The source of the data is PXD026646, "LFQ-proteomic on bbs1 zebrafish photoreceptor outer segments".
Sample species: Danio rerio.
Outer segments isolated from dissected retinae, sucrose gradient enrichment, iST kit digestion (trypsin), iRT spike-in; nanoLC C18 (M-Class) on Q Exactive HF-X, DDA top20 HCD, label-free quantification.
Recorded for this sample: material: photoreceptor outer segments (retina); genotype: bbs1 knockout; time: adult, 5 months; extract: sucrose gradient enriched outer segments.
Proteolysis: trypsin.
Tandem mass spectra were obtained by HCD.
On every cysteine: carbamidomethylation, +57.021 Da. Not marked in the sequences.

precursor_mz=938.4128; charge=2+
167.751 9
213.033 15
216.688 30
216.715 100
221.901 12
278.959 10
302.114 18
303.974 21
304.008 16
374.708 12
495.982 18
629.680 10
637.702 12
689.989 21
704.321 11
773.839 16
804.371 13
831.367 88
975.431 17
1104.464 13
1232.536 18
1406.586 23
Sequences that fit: {"VDPSASSGAEGDVSSEREP": "high, 90%"}
PTMs: none | Calculated monoisotopic mass: 1874.8130 Da | Mass error: -1.0 ppm | Share of listed intensity explained: 37% | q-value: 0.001 | From protein: D-aminoacyl-tRNA deacylase 1 (dtd1, F1QGC8) | Residues: 189-207 | Organism: Danio rerio | Measured neutral mass: 1874.811 Da | Residues whose order the peaks leave open: V1-D2, P3-A5, G8-A9, G11-V13, S14-P19
Peak labels: {"704.32": "y6", "773.84": "y16-H2O(2+)", "831.37": "y17(2+)", "975.43": "y9", "1104.46": "y10", "1232.54": "y12", "1406.59": "y14"}